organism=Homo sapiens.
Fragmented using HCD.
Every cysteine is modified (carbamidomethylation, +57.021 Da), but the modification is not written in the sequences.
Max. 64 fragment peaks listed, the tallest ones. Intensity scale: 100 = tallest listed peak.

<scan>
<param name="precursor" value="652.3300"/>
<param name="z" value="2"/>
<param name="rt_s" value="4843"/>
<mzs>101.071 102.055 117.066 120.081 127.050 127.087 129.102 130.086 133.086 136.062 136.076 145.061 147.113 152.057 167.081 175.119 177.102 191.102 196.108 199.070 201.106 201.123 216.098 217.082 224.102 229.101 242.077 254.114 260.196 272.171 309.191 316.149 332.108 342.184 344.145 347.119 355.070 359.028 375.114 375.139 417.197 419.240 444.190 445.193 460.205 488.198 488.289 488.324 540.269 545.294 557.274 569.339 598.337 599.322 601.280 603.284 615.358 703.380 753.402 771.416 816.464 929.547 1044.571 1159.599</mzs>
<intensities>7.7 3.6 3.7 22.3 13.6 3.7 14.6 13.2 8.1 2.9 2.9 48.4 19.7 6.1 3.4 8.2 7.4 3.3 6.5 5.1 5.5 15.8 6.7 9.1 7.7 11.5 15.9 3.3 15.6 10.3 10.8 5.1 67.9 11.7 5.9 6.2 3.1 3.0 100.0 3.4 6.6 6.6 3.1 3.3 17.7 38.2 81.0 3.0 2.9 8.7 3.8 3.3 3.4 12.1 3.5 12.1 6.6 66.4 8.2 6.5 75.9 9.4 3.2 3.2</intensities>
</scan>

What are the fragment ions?
147.113 y1 | 260.196 y2 | 488.289 y4 | 703.380 y6 | 816.464 y7 | 929.547 y8 | 1044.571 y9 | 1159.599 y10 | 145.061 b1 | 375.114 b3 | 488.198 b4 | 601.280 b5 | 129.102 y1-H2O | 130.086 y1-NH3 | 599.322 y5-NH3 | 242.077 b2-H2O | 117.066 a1 | 347.119 a3 | 460.205 a4 | 201.106 internal PM-CO | 201.123 internal IS | 216.098 internal SQ | 229.101 internal PM | 342.184 internal PML | 344.145 internal DDI | 444.190 internal SQPM | 101.071 immonium Q

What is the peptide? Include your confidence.
(carb)-TDDIISQPMLK 99%

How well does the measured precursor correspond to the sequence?
The theoretical m/z is 652.3318, which gives an error of -2.7 ppm.

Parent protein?
Mitochondrial import receptor subunit TOM70 (TOMM70, O94826), residues 265 to 275.

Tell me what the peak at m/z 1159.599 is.
It is y10 at m/z 1159.599: the last 10 residues (DDIISQPMLK), charge 1+.

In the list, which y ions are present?
y1, y2, y4, y6, y7, y8, y9 and y10.